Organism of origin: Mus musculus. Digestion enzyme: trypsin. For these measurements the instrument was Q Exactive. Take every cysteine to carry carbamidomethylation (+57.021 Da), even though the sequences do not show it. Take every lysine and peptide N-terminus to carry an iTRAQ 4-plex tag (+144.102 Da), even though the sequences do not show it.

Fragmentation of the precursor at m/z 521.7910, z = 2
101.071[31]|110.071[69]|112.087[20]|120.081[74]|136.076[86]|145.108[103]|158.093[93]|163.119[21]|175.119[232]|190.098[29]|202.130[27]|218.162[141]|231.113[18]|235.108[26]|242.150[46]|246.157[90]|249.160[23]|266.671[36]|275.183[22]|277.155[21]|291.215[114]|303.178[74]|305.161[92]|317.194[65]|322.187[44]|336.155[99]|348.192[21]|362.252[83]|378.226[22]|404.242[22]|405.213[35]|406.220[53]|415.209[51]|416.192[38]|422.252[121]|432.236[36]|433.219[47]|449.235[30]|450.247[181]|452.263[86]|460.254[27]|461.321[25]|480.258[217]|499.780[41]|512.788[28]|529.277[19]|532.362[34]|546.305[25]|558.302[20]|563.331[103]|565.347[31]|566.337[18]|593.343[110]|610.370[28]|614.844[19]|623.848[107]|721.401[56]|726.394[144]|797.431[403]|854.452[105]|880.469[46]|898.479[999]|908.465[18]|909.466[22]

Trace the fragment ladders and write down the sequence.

The precursor ion at m/z 521.7910 carries charge 2+, so its neutral mass is 1041.567 Da.

y ladder, starting at 19.018 for water plus a proton, read from the C-terminus:
y1 175.119: +156.101 = R
y2 322.187: +147.068 = F
y3 450.247: +128.060 = Q
y4 563.331: +113.084 = L/I
y5 726.394: +163.063 = Y
y6 797.431: +71.037 = A
End of the y ladder to MH+: 245.14 = T with the terminal +144.10

b series, read from the N-terminus, beginning at a proton (1.007):
b1 246.157: +245.150 = T with the terminal +144.10
b2 317.194: +71.037 = A
b3 480.258: +163.064 = Y
b4 593.343: +113.085 = L/I
b5 721.401: +128.058 = Q
How far from the last b ion to MH+ minus water? 303.16 = a gap that may be F + R (this step gives no order)

Match: TAYLQFR, calculated mass 1041.573 Da. The steps do not tell L from I, so the letters chosen there are not shown by the ladders.

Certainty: 99%
Marked peaks:
m/z 175.119: y1
m/z 322.187: y2
m/z 450.247: y3
m/z 563.331: y4
m/z 726.394: y5
m/z 797.431: y6
m/z 246.157: b1
m/z 317.194: b2
m/z 480.258: b3
m/z 593.343: b4
m/z 721.401: b5
m/z 158.093: y1-NH3
m/z 305.161: y2-NH3
m/z 432.236: y3-H2O
m/z 433.219: y3-NH3
m/z 546.305: y4-NH3
m/z 218.162: a1
m/z 452.263: a3
m/z 565.347: a4
m/z 512.788: precursor-H2O^2
m/z 235.108: internal-AY
m/z 242.150: internal-LQ
m/z 249.160: internal-YL-CO
m/z 277.155: internal-YL
m/z 348.192: internal-AYL
m/z 405.213: internal-YLQ
m/z 101.071: Q immonium
m/z 112.087: R-NH3 immonium
m/z 120.081: F immonium
m/z 136.076: Y immonium
m/z 145.108: intact tag